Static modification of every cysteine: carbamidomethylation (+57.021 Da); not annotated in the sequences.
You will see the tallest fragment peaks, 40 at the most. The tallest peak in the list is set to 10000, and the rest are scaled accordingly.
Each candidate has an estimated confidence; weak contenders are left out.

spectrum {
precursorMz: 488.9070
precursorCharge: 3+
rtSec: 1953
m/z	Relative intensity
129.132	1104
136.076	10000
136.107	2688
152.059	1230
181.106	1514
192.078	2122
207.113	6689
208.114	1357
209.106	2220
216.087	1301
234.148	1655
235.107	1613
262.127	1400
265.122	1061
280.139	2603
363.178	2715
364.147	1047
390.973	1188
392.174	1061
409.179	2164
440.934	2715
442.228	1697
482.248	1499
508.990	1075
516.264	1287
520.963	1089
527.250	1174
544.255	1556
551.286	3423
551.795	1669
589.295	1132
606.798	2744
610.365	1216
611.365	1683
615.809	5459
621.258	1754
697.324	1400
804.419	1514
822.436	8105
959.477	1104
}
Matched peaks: 136.076 = immonium Y, 207.113 = a2, 234.148 = y2, 235.107 = b2, 280.139 = int. AAH, 364.147 = b3, 409.179 = int. EAAH, 442.228 = int. PDKT, 551.286 = y10++, 589.295 = int. PDKTF, 606.798 = y11-H2O++, 610.365 = y5, 615.809 = y11++, 804.419 = y7-H2O, 822.436 = y7, 959.477 = y8
Sequences that fit:
- AYEAAHPDKTFSK (near certain)
Elemental formula: C66H97N17O21
Backbone bonds with an ion: 6 of 12
Source protein: Uncharacterized protein (CHLRE_02g095146v5, A8JEG6)
Protein positions: 166-178
Neutral mass: 1463.699 Da
Order not shown by the fragments: A1-Y2, P7-D8, K9-F11, S12-K13

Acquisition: Biological source: Chlamydomonas reinhardtii. The sample: strain: CC-503 cw92 mt+; material: cells; extract: nuclear proteins; medium: TAP medium; time: 24 h. Protease: trypsin. Note that the instrument was maXis.